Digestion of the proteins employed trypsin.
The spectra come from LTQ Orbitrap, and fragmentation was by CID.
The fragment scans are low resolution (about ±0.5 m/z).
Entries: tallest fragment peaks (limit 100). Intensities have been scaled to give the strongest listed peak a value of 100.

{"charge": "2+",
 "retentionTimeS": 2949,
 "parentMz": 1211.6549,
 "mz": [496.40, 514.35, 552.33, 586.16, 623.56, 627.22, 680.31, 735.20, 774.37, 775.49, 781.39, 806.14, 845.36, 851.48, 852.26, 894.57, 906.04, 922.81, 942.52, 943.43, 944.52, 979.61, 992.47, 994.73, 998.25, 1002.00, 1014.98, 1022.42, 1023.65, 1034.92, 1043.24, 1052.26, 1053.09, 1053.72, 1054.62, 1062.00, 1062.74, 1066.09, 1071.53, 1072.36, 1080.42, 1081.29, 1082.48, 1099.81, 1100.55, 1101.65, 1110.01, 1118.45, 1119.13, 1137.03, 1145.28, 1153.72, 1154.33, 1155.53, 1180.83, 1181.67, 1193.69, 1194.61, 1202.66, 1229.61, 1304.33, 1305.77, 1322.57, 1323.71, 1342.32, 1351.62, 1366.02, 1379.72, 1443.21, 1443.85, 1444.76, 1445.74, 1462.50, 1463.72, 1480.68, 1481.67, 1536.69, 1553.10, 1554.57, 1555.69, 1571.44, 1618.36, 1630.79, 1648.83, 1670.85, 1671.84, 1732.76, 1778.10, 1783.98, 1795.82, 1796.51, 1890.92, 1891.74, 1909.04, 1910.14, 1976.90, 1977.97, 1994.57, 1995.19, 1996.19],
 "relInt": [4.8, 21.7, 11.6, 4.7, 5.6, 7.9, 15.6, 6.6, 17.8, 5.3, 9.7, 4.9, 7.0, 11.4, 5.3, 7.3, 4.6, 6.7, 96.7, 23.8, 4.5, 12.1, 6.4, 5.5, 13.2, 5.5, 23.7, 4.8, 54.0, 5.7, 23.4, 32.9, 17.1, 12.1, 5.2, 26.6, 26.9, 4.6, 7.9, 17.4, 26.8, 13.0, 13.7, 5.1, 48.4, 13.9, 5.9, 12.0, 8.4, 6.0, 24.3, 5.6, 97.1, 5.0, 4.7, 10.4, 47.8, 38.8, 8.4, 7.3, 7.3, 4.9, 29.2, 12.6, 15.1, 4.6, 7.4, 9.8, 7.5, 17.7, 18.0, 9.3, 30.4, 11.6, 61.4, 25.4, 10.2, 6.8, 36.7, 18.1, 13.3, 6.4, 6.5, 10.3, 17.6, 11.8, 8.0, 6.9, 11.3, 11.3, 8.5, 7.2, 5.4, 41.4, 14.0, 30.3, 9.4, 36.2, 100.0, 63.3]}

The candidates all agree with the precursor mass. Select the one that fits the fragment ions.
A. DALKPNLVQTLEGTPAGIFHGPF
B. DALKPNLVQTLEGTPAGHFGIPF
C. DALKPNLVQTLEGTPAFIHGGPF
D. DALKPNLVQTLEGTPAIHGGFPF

DALKPNLVQTLEGTPAFIHGGPF, option C. Matched fragment ions of the b and y series: 25 for A, 25 for B, 30 for C and 24 for D.

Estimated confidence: very likely, 90%
Explained peaks:
514.35: y5
627.22: y6
774.37: y7
775.49: y7 13C
845.36: y8
851.48: b8
942.52: y9
943.43: y9 13C
979.61: b9
998.25: y19^2
1023.65: b19^2
1052.26: b20^2
1062.00: y20^2
1080.42: b10
1081.29: b10 13C
1082.48: y11-H2O
1100.55: y11
1101.65: y11 13C
1145.28: y22-H2O^2
1154.33: y22^2
1193.69: b11
1194.61: b11 13C
1202.66: prec-H2O^2
1229.61: y12
1305.77: b12-NH3
1322.57: b12
1323.71: b12 13C
1379.72: b13
1443.85: y14
1444.76: y14 13C
1480.68: b14
1481.67: b14 13C
1630.79: b16-H2O
1648.83: b16
1670.85: y16
1671.84: y16 13C
1778.10: b17-H2O
1783.98: y17
1795.82: b17
1890.92: b18-H2O
1891.74: b18-H2O 13C
1909.04: b18
1910.14: b18 13C
1995.19: y19
1996.19: y19 13C